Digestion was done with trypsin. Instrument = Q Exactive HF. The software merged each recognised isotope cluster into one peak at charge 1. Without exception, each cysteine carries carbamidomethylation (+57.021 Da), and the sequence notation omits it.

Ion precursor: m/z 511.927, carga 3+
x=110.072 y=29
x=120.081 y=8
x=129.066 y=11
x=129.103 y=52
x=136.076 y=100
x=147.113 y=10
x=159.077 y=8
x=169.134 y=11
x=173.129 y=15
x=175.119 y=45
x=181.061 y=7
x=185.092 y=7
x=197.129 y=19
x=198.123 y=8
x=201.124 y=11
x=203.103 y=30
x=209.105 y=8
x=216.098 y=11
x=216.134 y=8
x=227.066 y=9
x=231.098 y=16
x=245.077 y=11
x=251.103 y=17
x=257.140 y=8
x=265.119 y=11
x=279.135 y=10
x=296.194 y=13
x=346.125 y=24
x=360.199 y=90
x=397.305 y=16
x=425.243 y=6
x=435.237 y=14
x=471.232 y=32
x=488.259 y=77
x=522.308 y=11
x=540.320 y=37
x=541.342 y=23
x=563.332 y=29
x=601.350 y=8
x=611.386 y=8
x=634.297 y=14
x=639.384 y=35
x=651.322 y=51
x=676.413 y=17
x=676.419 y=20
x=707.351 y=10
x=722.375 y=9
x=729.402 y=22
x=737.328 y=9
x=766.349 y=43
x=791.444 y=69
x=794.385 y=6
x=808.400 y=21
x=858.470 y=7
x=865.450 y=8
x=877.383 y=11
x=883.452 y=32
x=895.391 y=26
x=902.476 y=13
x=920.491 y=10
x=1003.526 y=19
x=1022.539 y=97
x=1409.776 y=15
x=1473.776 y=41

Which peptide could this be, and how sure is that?
AGSKPVVEDYQGQR
Match confidence: 99%

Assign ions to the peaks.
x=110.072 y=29 ?
x=120.081 y=8 ?
x=129.066 y=11 b2
x=129.103 y=52 ?
x=136.076 y=100 immonium Y
x=147.113 y=10 ?
x=159.077 y=8 ?
x=169.134 y=11 int PV-CO
x=173.129 y=15 ?
x=175.119 y=45 y1
x=181.061 y=7 ?
x=185.092 y=7 ?
x=197.129 y=19 int PV
x=198.123 y=8 int SK-H2O
x=201.124 y=11 ?
x=203.103 y=30 ?
x=209.105 y=8 ?
x=216.098 y=11 b3
x=216.134 y=8 int SK
x=227.066 y=9 int ED-H2O
x=231.098 y=16 ?
x=245.077 y=11 int ED
x=251.103 y=17 ?
x=257.140 y=8 ?
x=265.119 y=11 ?
x=279.135 y=10 ?
x=296.194 y=13 ?
x=346.125 y=24 ?
x=360.199 y=90 y3
x=397.305 y=16 ?
x=425.243 y=6 int PVVE
x=435.237 y=14 ?
x=471.232 y=32 y4-NH3
x=488.259 y=77 y4
x=522.308 y=11 b6-H2O
x=540.320 y=37 b6
x=541.342 y=23 ?
x=563.332 y=29 ?
x=601.350 y=8 ?
x=611.386 y=8 a7
x=634.297 y=14 y5-NH3
x=639.384 y=35 b7
x=651.322 y=51 y5
x=676.413 y=17 ?
x=676.419 y=20 ?
x=707.351 y=10 ?
x=722.375 y=9 ?
x=729.402 y=22 ?
x=737.328 y=9 ?
x=766.349 y=43 y6
x=791.444 y=69 ?
x=794.385 y=6 ?
x=808.400 y=21 ?
x=858.470 y=7 ?
x=865.450 y=8 b9-H2O
x=877.383 y=11 y7-H2O
x=883.452 y=32 b9
x=895.391 y=26 y7
x=902.476 y=13 ?
x=920.491 y=10 ?
x=1003.526 y=19 ?
x=1022.539 y=97 ?
x=1409.776 y=15 ?
x=1473.776 y=41 ?

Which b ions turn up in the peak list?
b2, b3, b6, b7 and b9.